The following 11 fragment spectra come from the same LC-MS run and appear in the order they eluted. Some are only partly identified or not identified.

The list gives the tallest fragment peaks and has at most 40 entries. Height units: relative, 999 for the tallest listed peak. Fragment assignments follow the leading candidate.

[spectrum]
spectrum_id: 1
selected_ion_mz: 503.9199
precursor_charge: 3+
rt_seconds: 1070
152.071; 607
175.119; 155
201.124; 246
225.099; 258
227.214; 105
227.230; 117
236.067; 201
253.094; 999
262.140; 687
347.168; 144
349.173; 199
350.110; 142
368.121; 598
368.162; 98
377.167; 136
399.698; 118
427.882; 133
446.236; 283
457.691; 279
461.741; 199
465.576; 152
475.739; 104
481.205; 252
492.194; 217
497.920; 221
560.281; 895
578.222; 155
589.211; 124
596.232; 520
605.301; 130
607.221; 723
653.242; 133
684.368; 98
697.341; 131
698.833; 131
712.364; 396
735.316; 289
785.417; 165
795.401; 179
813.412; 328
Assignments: 347.17 [y3]; 446.24 [y4]; 560.28 [y5]; 697.34 [y6]; 349.17 [y6 2+]; 399.70 [y7 2+]; 427.88 [y11 3+]; 698.83 [y12 2+]; 712.36 [b6]; 813.41 [b7]; 475.74 [b8 2+]; 795.40 [b7-H2O]; 201.12 [a2]; 684.37 [a6]; 785.42 [a7]; 497.92 [prec-H2O 3+]
Potential peptides:
1. IDRPTETHNVGRD (confidence 0.99)
Mods: none
Calculated monoisotopic mass: 1508.7332 Da
Measured neutral mass: 1508.738 Da

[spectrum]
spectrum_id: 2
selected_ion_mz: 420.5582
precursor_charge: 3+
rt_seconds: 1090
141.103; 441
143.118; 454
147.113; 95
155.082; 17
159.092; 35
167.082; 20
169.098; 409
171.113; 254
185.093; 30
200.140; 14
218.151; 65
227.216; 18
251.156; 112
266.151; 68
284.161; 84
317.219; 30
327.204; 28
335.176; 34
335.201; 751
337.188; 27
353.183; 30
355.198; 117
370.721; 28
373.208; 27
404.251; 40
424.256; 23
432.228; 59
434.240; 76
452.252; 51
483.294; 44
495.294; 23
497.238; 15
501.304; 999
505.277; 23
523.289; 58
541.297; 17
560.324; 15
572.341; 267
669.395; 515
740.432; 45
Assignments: 147.11 [y1]; 335.18 [y3]; 432.23 [y4]; 560.32 [y5]; 200.14 [b2]; 497.24 [b5-NH3]; 159.09 [Imm-W]
Potential peptides:
1. KAENAWKPGMK (confidence 0.90)
Mods: none
Calculated monoisotopic mass: 1258.6492 Da
Measured neutral mass: 1258.653 Da
Probable second peptide in the scan: VAPAPSVAK/2 at m/z 420.25, with 171.11 [b2]; 218.15 [y2]; 317.22 [y3]; 404.25 [y4]; 501.30 [y5]; 523.29 [b6]; 572.34 [y6]; 669.40 [y7]; 740.43 [y8]

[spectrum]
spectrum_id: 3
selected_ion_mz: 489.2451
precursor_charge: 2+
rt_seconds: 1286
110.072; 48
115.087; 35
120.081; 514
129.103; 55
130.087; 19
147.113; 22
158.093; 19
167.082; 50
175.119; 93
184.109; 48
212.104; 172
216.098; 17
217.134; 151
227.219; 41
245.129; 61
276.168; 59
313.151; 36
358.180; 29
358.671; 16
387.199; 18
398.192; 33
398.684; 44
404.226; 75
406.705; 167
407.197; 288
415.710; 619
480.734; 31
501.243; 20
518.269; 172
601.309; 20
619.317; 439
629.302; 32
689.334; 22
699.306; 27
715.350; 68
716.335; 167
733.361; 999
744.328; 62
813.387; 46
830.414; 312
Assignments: 175.12 [y1]; 276.17 [y2]; 404.23 [y3]; 518.27 [y4]; 619.32 [y5]; 733.36 [y6]; 830.41 [y7]; 415.71 [y7 2+]; 245.13 [b2]; 158.09 [y1-NH3]; 387.20 [y3-NH3]; 501.24 [y4-NH3]; 601.31 [y5-H2O]; 715.35 [y6-H2O]; 716.34 [y6-NH3]; 358.18 [y6-H2O 2+]; 358.67 [y6-NH3 2+]; 813.39 [y7-NH3]; 406.71 [y7-H2O 2+]; 407.20 [y7-NH3 2+]; 217.13 [a2]; 480.73 [prec-NH3 2+]; 184.11 [internal-PN-CO]; 212.10 [internal-PN]; 216.10 [internal-NT]; 313.15 [internal-PNT]; 120.08 [Imm-F]
Potential peptides:
1. FPNTNQTR (confidence 0.99)
Mods: none
Calculated monoisotopic mass: 976.4726 Da
Measured neutral mass: 976.476 Da

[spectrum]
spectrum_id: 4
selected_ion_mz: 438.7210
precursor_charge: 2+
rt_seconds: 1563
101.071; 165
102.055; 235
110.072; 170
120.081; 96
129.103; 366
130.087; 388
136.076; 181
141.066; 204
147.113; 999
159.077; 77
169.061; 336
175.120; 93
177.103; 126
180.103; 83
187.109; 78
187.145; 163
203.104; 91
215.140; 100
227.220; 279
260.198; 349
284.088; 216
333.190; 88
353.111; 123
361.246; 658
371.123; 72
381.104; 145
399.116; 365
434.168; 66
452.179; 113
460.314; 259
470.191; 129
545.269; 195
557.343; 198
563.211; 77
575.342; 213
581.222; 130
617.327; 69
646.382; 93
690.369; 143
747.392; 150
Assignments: 147.11 [y1]; 260.20 [y2]; 361.25 [y3]; 460.31 [y4]; 575.34 [y5]; 690.37 [y6]; 747.39 [y7]; 129.10 [y1-H2O]; 130.09 [y1-NH3]; 169.06 [b2-H2O]; 284.09 [b3-H2O]; 399.12 [b4-H2O]; 102.06 [a1]; 159.08 [a2]; 187.15 [internal-TL-CO]; 215.14 [internal-TL]
Potential peptides:
1. EGDDVTLK (confidence 0.99)
Mods: none
Calculated monoisotopic mass: 875.4236 Da
Measured neutral mass: 875.427 Da

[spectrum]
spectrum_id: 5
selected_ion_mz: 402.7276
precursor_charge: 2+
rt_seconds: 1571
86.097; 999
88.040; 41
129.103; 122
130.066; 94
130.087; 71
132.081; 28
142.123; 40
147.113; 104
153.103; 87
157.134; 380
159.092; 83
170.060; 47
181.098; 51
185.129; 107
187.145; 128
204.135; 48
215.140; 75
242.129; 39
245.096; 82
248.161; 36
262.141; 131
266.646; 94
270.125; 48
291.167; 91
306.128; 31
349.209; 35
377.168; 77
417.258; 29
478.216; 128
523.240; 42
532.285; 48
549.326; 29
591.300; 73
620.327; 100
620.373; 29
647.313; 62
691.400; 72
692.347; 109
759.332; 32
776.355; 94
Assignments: 147.11 [y1]; 204.14 [y2]; 291.17 [y3]; 620.33 [y6]; 185.13 [b2]; 129.10 [y1-H2O]; 130.09 [y1-NH3]; 157.13 [a2]; 187.15 [internal-TL-CO]; 215.14 [internal-TL]; 86.10 [Imm-L/I]; 88.04 [Imm-D]
Potential peptides:
1. AIDTLSGK (confidence 0.90)
Mods: none
Calculated monoisotopic mass: 803.4389 Da
Measured neutral mass: 803.441 Da

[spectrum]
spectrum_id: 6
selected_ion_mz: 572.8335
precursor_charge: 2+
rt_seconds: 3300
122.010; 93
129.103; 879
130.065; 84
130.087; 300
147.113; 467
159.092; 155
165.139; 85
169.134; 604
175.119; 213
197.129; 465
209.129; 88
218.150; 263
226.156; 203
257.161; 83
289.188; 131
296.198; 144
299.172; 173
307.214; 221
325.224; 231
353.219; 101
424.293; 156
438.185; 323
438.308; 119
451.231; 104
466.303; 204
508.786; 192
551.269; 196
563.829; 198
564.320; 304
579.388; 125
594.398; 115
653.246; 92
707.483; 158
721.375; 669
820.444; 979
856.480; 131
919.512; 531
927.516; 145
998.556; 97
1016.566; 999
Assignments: 147.11 [y1]; 218.15 [y2]; 289.19 [y3]; 438.19 [y4]; 551.27 [y5]; 721.38 [y7]; 820.44 [y8]; 919.51 [y9]; 1016.57 [y10]; 508.79 [y10 2+]; 226.16 [b2]; 325.22 [b3]; 424.29 [b4]; 594.40 [b6]; 707.48 [b7]; 856.48 [b8]; 927.52 [b9]; 998.56 [b10]; 129.10 [y1-H2O]; 130.09 [y1-NH3]; 209.13 [b2-NH3]; 307.21 [b3-H2O]; 563.83 [prec-H2O 2+]; 564.32 [prec-NH3 2+]; 169.13 [internal-PV-CO]; 197.13 [internal-PV]; 296.20 [internal-PVV]; 353.22 [internal-PVVG]; 466.30 [internal-PVVGL]; 579.39 [internal-PVVGLI]
Potential peptides:
1. KPVVGLIC[+45.9877]AAK (confidence 0.90)
Measured neutral mass: 1143.652 Da

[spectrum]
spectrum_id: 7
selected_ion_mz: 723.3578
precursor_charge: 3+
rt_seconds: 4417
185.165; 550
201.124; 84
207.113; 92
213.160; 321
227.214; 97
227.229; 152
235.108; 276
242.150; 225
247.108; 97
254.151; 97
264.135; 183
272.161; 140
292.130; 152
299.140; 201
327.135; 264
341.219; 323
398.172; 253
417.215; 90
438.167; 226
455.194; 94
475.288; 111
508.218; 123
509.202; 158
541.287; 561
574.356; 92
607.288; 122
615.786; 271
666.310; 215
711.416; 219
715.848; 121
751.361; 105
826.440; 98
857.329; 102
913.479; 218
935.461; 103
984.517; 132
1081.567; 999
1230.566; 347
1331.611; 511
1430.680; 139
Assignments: 475.29 [y4]; 574.36 [y5]; 711.42 [y6]; 826.44 [y7]; 913.48 [y8]; 984.52 [y9]; 1081.57 [y10]; 541.29 [y10 2+]; 1230.57 [y11]; 615.79 [y11 2+]; 1331.61 [y12]; 666.31 [y12 2+]; 1430.68 [y13]; 715.85 [y13 2+]; 751.36 [y14 2+]; 213.16 [b2]; 341.22 [b3]; 185.17 [a2]; 201.12 [internal-VT]; 207.11 [internal-YA-CO]; 235.11 [internal-YA]; 242.15 [internal-LQ]; 254.15 [internal-AVT-H2O]; 264.14 [internal-QY-CO]; 272.16 [internal-AVT]; 292.13 [internal-QY]; 299.14 [internal-YY-CO]; 327.14 [internal-YY]; 398.17 [internal-YYA]; 455.19 [internal-QYY]; 508.22 [internal-PASDH]; 607.29 [internal-PASDHV]
Potential peptides:
1. VLQYYAVTC[+45.9877]PASDHVQTVK (confidence 0.90)
Measured neutral mass: 2167.052 Da

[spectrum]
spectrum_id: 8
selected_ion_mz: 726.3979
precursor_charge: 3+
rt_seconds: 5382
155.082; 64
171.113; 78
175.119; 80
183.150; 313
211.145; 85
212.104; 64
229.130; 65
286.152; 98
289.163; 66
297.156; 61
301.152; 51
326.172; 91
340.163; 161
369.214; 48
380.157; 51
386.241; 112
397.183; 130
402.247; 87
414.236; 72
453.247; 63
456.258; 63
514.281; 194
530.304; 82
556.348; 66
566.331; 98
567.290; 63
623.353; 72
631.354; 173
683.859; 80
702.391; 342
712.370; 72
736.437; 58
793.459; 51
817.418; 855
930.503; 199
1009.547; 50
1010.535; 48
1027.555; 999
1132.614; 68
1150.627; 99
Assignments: 175.12 [y1]; 289.16 [y2]; 402.25 [y3]; 530.30 [y4]; 631.35 [y5]; 702.39 [y6]; 817.42 [y7]; 930.50 [y8]; 1027.56 [y9]; 514.28 [y9 2+]; 683.86 [y13 2+]; 712.37 [y14 2+]; 171.11 [b2]; 414.24 [b5]; 1150.63 [b14]; 1009.55 [y9-H2O]; 1010.54 [y9-NH3]; 297.16 [b4-H2O]; 453.25 [b6-H2O]; 566.33 [b7-H2O]; 623.35 [b8-H2O]; 736.44 [b9-H2O]; 793.46 [b10-H2O]; 1132.61 [b14-H2O]; 386.24 [a5]; 155.08 [internal-GP]; 183.15 [internal-PI-CO]; 211.15 [internal-PI]; 212.10 [internal-GPG]; 301.15 [internal-ATQ]; 326.17 [internal-PID]; 340.16 [internal-PGGQ]
Potential peptides:
1. GLSGVGLGLGPGGQPIDATQLNR (confidence 0.99)
Mods: none
Calculated monoisotopic mass: 2176.1600 Da
Measured neutral mass: 2176.172 Da

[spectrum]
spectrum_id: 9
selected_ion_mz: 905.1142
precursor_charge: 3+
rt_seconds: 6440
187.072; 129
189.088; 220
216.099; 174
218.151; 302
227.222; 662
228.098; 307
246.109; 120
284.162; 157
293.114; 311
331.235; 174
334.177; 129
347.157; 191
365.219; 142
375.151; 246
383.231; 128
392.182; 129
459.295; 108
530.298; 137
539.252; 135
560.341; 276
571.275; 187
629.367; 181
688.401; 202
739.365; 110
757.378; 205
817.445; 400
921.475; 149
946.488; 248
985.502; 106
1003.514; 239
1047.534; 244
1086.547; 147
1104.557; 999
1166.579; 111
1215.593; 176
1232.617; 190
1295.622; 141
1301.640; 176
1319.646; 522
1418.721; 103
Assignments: 218.15 [y2]; 331.24 [y3]; 459.30 [y4]; 560.34 [y5]; 688.40 [y6]; 817.45 [y7]; 946.49 [y8]; 1047.53 [y9]; 1104.56 [y10]; 1232.62 [y11]; 1319.65 [y12]; 1418.72 [y13]; 189.09 [b2]; 246.11 [b3]; 375.15 [b4]; 571.28 [b6]; 757.38 [b8]; 1003.51 [b10]; 1166.58 [b11]; 1295.62 [b12]; 1086.55 [y10-H2O]; 1215.59 [y11-NH3]; 1301.64 [y12-H2O]; 228.10 [b3-H2O]; 739.37 [b8-H2O]; 985.50 [b10-H2O]; 347.16 [a4]; 187.07 [internal-GE]; 216.10 [internal-SQ]; 284.16 [internal-PVS]; 293.11 [internal-YE]; 334.18 [internal-SVF]; 383.23 [internal-PVSV]; 392.18 [internal-VYE]; 530.30 [internal-PVSVF]; 539.25 [internal-FVYE]; 629.37 [internal-PVSVFV]
Potential peptides:
1. STGEPVSVFVYEVSQGTEEQTQLAK (confidence 0.99)
Mods: none
Calculated monoisotopic mass: 2712.3130 Da
Measured neutral mass: 2712.321 Da

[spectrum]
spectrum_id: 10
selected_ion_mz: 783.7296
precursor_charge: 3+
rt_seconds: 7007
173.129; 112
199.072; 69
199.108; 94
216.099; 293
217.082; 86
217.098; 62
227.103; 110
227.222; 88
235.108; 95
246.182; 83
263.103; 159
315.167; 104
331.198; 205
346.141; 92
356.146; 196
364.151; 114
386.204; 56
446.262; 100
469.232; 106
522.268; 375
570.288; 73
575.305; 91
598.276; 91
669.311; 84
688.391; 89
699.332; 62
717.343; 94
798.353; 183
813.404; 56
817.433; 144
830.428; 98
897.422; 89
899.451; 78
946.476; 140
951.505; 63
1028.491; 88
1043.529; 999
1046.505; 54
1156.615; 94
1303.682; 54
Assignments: 246.18 [y2]; 446.26 [y4]; 575.31 [y5]; 688.39 [y6]; 817.43 [y7]; 946.48 [y8]; 1043.53 [y9]; 522.27 [y9 2+]; 1156.62 [y10]; 1303.68 [y11]; 216.10 [b2]; 315.17 [b3]; 386.20 [b4]; 717.34 [b7]; 830.43 [b8]; 1046.51 [b10]; 199.07 [b2-NH3]; 570.29 [b6-H2O]; 699.33 [b7-H2O]; 813.40 [b8-NH3]; 899.45 [b9-H2O]; 1028.49 [b10-H2O]; 199.11 [internal-PE-CO]; 217.08 [internal-SE]; 227.10 [internal-PE]; 346.14 [internal-SEF-H2O]; 356.15 [internal-PEE]; 364.15 [internal-SEF]; 469.23 [internal-LPEE]; 598.28 [internal-PEEIE]; 669.31 [internal-PEEIEA]
Potential peptides:
1. TNVATTELSEFLPEEIEAEVK (confidence 0.99)
Mods: none
Calculated monoisotopic mass: 2348.1635 Da
Measured neutral mass: 2348.167 Da

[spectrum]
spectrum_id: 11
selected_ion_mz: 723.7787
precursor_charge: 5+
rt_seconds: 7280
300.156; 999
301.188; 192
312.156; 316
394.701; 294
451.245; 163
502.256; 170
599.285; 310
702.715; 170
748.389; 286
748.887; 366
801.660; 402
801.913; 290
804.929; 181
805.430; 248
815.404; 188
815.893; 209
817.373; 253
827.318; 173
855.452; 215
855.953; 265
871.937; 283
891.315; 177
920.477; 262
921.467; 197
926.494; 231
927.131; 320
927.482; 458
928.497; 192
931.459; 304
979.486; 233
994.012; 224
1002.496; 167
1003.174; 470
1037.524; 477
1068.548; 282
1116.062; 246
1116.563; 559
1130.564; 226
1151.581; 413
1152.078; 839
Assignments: 599.29 [y5]; 748.39 [y13 2+]; 804.93 [y14 2+]; 855.45 [y15 2+]; 1116.06 [y20 2+]; 1151.58 [y21 2+]; 300.16 [b3]; 312.16 [internal-PVD]; 748.89 [y13 2+ iso1]; 805.43 [y14 2+ iso1]; 855.95 [y15 2+ iso1]; 1116.56 [y20 2+ iso1]; 1152.08 [y21 2+ iso1]
Potential peptides:
1. VEALPVDLPEHIASASFETLAVVRNIEDHSAER (confidence 0.60)
2. anything else (confidence 0.40)
Measured neutral mass: 3613.857 Da

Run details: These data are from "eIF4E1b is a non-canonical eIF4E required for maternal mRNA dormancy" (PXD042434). Source organism: Danio rerio. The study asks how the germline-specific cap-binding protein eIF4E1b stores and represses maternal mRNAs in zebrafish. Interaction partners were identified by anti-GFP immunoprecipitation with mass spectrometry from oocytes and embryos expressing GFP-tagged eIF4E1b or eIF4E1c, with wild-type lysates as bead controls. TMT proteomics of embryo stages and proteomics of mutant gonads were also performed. The digest was prepared with trypsin. The peptide ions were fragmented by HCD.